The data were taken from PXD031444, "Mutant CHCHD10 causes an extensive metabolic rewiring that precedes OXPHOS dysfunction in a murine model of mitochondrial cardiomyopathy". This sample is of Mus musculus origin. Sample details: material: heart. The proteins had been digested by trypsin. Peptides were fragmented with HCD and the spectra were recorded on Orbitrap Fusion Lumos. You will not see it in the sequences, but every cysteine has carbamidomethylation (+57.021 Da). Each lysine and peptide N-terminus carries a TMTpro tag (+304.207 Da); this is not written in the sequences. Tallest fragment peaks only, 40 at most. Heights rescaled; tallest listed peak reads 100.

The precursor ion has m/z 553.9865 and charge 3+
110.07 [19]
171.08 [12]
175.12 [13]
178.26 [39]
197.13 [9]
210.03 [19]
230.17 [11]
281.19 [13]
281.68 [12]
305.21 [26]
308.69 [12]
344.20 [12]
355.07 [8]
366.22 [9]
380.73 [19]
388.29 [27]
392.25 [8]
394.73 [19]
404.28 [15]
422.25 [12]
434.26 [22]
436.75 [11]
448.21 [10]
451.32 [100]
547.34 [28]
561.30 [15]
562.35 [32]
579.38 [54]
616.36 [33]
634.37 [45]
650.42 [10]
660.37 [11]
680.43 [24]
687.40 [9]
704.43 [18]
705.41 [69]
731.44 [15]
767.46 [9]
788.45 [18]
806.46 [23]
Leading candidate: ELSATSSTQK (very strong, 99%)
Molecular formula: C58[13C]14H124N14[15N]4O25 | Theoretical neutral mass: 1658.9336 Da | Explained intensity: 58% | Bonds covered: 9 of 9 | Protein: Titin (Ttn, A2ASS6) | Measured neutral mass: 1658.938 Da
Ion assignments: 281.68 -> y2-NH3²⁺; 305.21 -> intact tag; 434.26 -> b1; 451.32 -> y1; 547.34 -> b2; 562.35 -> y2-NH3; 579.38 -> y2; 616.36 -> b3-H2O; 634.37 -> b3; 680.43 -> y3; 687.40 -> b4-H2O; 705.41 -> b4; 767.46 -> y4; 788.45 -> b5-H2O; 806.46 -> b5